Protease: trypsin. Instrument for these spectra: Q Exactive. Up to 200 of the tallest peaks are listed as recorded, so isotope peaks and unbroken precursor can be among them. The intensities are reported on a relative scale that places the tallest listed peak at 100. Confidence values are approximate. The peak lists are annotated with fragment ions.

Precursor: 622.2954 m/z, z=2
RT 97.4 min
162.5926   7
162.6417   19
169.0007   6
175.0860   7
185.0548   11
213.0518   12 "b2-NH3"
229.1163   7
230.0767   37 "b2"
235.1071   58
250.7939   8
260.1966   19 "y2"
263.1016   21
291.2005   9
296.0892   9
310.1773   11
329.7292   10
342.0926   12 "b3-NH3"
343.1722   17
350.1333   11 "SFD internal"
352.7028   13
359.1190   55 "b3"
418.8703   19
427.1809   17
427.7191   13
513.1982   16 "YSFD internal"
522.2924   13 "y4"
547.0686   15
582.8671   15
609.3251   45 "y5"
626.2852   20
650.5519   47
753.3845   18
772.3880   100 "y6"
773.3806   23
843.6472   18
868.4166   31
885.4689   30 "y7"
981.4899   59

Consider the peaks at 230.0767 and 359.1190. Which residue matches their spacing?
They sit 129.0423 apart, and that matches glutamate (E) (residue mass 129.0426).

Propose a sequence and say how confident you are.
DNEIYSFDIK
Chance of being right: 0.99
Runners-up: n/a

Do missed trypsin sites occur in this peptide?
Zero.